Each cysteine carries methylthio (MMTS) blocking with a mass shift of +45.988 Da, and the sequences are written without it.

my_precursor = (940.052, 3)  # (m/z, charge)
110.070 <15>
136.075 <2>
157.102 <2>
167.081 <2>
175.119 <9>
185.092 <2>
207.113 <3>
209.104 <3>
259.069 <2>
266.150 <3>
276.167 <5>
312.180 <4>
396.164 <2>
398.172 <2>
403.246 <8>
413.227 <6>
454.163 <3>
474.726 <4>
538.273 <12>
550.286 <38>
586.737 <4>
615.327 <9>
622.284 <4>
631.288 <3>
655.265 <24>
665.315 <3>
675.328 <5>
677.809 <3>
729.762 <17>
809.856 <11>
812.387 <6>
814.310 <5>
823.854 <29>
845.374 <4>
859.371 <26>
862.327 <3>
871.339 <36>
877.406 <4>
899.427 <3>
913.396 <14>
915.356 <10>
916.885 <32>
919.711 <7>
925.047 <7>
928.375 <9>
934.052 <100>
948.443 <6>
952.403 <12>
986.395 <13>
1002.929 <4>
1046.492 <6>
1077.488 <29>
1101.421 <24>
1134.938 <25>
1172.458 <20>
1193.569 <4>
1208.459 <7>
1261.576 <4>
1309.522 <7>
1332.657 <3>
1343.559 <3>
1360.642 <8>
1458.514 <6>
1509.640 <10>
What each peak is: y1 (175.12), y2 (276.17), y3 (413.23), y4 (550.29), y5 (665.32), y6 (814.31), y7 (915.36), y8 (986.40), y9 (1101.42), y10 (1172.46), y10++ (586.74), y11 (1309.52), y11++ (655.27), y12 (1458.51), y12++ (729.76), y15++ (871.34), y21++ (1208.46), b3 (403.25), b5 (615.33), b7 (877.41), b8 (948.44), b8++ (474.73), b9 (1077.49), b11 (1261.58), b11++ (631.29), b12 (1360.64), b13 (1509.64), b14++ (823.85), b15++ (859.37), b16++ (916.89), b17++ (952.40), b18++ (1002.93), b20++ (1134.94), y15-H2O++ (862.33), b11-H2O++ (622.28), parent-H2O+++ (934.05), internal PS-H2O (167.08), internal PS (185.09), internal HA (209.10), immonium H (110.07)
Call: FVRPDCIAEPSVCHADATCDHHTR, very high, 99%
Formula: C114H176N36O36S6
Bonds covered: 18 of 23
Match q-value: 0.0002
Residues the ladder does not order: F1-R3, P4-D5, C6-I7, P10-S11

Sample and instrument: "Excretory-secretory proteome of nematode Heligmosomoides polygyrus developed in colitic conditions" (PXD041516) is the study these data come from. Sample: Heligmosomoides polygyrus bakeri. The sample was digested using trypsin. Spectrometer: LTQ Orbitrap Elite.